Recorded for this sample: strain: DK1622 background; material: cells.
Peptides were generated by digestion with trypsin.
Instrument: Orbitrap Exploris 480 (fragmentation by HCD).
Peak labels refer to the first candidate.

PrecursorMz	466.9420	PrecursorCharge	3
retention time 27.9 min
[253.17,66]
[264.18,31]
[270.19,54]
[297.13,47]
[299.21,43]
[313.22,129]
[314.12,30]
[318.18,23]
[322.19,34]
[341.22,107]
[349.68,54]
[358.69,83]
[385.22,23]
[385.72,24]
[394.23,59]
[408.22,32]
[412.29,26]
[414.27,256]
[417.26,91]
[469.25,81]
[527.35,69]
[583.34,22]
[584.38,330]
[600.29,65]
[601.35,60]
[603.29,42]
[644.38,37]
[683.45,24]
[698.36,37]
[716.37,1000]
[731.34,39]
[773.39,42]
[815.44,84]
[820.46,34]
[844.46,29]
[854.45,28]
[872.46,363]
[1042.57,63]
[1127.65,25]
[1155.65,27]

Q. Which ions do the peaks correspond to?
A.
y4	414.27
y5 +L	527.35
y5^2+	264.18
y6 +G	584.38
y7 +V	683.45
b2 +IR	270.19
b3 +F	417.26
b5 +PS	601.35
b6 +D	716.37
b6^2+	358.69
b7 +V	815.44
b7^2+	408.22
b8 +G	872.46
b10 +LG	1042.57
b11 +I	1155.65
b2-17	253.17
b5-18	583.34
b6-18	698.36
b6-18^2+	349.68
b8-18	854.45
a8	844.46
int(GIK)	299.21
int(GLGI)	341.22
int(LGIK)	412.29

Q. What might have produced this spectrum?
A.
1) IRFPSDVGLGIKP: 0.99

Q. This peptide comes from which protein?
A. Isocitrate dehydrogenase [NADP] (icd, Q1D6J3), residues 184 to 196.